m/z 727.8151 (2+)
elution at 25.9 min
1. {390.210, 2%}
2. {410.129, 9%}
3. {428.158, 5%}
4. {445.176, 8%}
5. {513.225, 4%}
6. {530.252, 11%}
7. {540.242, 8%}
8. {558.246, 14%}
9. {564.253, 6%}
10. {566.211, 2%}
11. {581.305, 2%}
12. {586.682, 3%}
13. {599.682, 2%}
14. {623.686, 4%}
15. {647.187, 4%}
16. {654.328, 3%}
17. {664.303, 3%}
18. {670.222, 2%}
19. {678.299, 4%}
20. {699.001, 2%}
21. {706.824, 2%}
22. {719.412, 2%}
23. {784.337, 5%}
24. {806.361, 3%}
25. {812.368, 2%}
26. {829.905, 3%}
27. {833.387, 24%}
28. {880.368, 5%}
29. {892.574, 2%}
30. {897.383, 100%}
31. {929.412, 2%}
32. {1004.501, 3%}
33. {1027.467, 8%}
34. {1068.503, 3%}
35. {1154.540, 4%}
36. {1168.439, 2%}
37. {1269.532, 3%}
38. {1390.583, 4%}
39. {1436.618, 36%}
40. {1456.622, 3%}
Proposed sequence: QGDSGIP[+15.9949]GYGQM[+15.9949]GR
Match probability: 0.40
Annotation:
y5	564.253
y7	784.337
y8	897.383
y11	1154.540
y12	1269.532
b5	445.176
b6	558.246
y8-CH4SO	833.387
y8-NH3	880.368
b6-H2O	540.242
a6	530.252

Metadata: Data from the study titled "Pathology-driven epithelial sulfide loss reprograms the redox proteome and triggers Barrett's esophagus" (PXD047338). The sample originates from Homo sapiens. Conditions of this sample: material: esophageal biopsy. Peptides were produced with trypsin as the protease. Mass spectrometer used: timsTOF Pro 2.